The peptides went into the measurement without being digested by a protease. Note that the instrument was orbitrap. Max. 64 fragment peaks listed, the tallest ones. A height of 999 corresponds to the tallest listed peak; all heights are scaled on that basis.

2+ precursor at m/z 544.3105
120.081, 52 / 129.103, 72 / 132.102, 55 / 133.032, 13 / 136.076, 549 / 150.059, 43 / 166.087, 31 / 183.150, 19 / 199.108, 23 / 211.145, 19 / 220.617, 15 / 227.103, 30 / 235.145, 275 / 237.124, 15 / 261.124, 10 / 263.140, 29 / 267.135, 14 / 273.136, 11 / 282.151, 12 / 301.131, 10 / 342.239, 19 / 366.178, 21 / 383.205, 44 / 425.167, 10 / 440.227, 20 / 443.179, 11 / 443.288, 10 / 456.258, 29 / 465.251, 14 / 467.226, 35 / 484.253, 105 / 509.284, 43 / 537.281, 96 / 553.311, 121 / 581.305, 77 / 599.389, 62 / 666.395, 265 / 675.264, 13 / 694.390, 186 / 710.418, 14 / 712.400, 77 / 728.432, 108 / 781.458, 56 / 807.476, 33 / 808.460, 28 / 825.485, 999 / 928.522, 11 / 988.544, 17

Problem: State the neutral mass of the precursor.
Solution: Multiplying (m/z − 1.00728) by 2 gives a neutral mass of 1086.606 Da.

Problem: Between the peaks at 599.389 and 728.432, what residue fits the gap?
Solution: Between the peaks lies a gap of 129.043, matching glutamate (E), for which the residue mass is 129.043.

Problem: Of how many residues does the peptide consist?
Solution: The peptide is 9 residues long.

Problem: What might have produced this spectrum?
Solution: VYPERTPLL
Estimated confidence: 99%

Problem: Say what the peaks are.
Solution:
mz,ion
132.102,y1+
136.076,Y immonium
183.150,int. PL-CO
199.108,int. TP
211.145,int. PL
227.103,int. PE
235.145,a2+
261.124,int. YP
263.140,b2+
342.239,y3+
383.205,int. PER
443.288,y4+
484.253,int. PERT
581.305,int. PERTP
599.389,y5+
694.390,int. PERTPL
710.418,y6-H2O+
728.432,y6+
807.476,y7-H2O+
808.460,y7-NH3+
825.485,y7+
988.544,y8+

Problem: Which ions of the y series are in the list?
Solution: y1, y3, y4, y5, y6, y7 and y8.